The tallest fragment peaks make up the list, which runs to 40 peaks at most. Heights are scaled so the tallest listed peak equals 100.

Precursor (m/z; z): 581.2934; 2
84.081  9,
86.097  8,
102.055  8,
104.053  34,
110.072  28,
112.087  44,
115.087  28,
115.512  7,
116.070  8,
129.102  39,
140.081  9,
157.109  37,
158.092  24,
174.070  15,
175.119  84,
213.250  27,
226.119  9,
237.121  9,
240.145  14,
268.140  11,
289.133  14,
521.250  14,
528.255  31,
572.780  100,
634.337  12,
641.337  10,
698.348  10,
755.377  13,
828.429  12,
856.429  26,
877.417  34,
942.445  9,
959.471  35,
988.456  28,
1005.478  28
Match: RQGGELGGTMR
Confidence in the match: 99%
Elemental formula: C45H80N18O16S | Precursor error: +0.2 ppm | Intensity explained: 70% | Bonds covered: 8 of 10 | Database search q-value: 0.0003 | From protein: CTP synthase (pyrG, N0B6W3) | Precursor neutral mass: 1160.572 Da
Ion assignments: 572.780 is precursor-NH3++, 175.119 is y1, 112.087 is immonium R-NH3, 157.109 is y1-H2O, 877.417 is y9, 104.053 is immonium M, 528.255 is b5, 1005.478 is y10, 988.456 is y10-NH3, 856.429 is b9, 158.092 is y1-NH3, 289.133 is y2-NH3, 521.250 is y5, 755.377 is b8, 634.337 is y6, 828.429 is a9, 268.140 is b2-NH3, 641.337 is b6, 698.348 is b7, 86.097 is immonium L/I, 102.055 is immonium E

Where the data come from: Taxon: Hyphomicrobium sp. MC8b. Digestion was done with trypsin. Measurements were performed with Q Exactive HF as the instrument.